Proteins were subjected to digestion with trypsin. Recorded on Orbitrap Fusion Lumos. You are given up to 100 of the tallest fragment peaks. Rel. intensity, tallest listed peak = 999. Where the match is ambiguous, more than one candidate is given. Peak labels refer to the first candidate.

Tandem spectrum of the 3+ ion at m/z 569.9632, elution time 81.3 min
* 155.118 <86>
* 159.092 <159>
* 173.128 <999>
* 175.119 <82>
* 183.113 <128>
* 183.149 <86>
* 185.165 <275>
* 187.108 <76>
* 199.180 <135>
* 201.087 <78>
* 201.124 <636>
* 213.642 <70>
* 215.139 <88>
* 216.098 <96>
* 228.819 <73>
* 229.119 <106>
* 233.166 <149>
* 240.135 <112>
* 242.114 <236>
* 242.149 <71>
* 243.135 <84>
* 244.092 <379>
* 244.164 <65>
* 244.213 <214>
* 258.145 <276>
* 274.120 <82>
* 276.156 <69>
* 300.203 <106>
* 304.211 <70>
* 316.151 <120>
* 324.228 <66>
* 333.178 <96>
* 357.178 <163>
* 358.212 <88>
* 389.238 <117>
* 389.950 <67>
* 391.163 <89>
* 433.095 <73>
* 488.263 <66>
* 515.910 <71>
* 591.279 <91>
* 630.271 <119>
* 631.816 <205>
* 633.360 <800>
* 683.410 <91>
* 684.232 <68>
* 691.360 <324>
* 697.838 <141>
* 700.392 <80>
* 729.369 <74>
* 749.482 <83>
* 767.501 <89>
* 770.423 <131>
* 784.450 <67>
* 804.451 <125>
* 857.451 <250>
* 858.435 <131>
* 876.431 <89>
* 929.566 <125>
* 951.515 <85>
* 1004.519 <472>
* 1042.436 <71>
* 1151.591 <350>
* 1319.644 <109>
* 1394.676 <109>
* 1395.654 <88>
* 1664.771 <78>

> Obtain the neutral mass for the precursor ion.
1706.868 Da. Working: subtract the proton mass 1.00728 from the m/z, then multiply by 3.

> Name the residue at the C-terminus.
K, that is, lysine.

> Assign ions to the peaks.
{"173.128": "a2", "183.113": "b2-H2O", "201.124": "b2", "215.139": "IE-CO internal", "216.098": "DQ-CO internal", "229.119": "LD internal", "243.135": "IE internal", "244.092": "DQ internal", "258.145": "y2-H2O", "276.156": "y2", "316.151": "SLD internal", "357.178": "LDQ internal", "358.212": "PFI internal", "389.238": "y3", "391.163": "DQF internal", "631.816": "y10-NH3++", "633.360": "y5", "697.838": "y11++", "770.423": "y6", "857.451": "y7", "1004.519": "y8", "1151.591": "y9", "1319.644": "b11", "1394.676": "y11"}

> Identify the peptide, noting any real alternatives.
1. ISLDQFFSHPFIEK - confident

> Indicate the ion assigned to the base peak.
That's a2 at m/z 173.128, in other words the first 2 residues (IS), charge 1+, minus CO.